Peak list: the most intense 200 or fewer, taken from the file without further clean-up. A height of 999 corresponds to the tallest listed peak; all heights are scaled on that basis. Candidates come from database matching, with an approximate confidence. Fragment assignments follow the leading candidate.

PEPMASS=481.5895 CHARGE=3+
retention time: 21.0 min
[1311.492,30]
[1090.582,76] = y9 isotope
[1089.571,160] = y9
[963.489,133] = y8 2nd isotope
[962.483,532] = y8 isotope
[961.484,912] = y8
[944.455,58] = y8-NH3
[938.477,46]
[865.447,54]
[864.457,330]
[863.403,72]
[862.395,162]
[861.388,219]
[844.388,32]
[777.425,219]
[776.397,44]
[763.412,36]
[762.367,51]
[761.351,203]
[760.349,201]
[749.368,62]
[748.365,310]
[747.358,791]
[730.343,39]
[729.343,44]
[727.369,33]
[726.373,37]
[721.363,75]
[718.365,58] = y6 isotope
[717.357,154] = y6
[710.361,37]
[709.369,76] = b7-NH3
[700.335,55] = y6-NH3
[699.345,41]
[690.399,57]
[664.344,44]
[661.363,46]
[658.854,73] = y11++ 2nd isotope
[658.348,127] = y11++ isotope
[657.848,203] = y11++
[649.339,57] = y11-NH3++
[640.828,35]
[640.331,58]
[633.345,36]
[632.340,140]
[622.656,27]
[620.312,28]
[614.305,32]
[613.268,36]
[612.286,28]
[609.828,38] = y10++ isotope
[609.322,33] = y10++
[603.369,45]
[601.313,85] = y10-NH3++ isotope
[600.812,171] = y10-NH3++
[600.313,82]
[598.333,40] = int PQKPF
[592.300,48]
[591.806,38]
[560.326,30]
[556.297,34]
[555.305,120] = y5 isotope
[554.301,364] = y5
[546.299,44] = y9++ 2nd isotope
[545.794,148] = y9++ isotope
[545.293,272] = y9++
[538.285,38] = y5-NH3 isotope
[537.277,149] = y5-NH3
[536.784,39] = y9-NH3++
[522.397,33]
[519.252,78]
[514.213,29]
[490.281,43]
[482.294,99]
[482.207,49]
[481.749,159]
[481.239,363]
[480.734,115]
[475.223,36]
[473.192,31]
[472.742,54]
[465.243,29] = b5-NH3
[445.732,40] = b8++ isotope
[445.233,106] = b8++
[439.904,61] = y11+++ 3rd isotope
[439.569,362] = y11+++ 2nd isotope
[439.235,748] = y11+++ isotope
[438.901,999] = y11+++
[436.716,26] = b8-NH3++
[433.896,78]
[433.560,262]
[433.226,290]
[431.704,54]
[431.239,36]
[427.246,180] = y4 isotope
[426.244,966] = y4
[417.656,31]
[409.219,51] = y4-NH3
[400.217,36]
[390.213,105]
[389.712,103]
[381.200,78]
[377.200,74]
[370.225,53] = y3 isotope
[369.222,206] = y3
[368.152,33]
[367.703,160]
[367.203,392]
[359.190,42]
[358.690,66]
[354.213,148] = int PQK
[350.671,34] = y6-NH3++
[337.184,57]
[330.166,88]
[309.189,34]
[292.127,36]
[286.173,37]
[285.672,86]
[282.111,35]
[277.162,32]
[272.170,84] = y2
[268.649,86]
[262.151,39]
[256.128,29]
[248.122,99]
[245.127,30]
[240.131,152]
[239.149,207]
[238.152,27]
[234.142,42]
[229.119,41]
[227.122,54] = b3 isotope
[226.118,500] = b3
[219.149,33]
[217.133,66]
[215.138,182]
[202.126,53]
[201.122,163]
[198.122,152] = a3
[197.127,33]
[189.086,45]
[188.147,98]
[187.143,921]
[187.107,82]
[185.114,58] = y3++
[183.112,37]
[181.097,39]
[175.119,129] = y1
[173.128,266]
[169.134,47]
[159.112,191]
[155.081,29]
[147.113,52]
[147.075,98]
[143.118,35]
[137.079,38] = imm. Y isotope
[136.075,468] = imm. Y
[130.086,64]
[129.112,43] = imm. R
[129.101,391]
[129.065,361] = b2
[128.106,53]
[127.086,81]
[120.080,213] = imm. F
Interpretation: GAPQKPFYQGPPR
Confidence: 99%
Alternatives: nothing close
Modifications: none
Formula: C67H99N19O17
Calculated mass: 1441.7466 Da
From protein: Polyadenylate-binding protein (pab-2, Q19579)
Protein's organism: Caenorhabditis elegans

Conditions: The sample is from Caenorhabditis elegans. Sample conditions: material: embryos; treatment: heat stress (26 °C); extract: GFP-Trap immunoprecipitation. Proteins were subjected to digestion with trypsin. The instrument in this experiment was Orbitrap Exploris 480; ions were fragmented by HCD.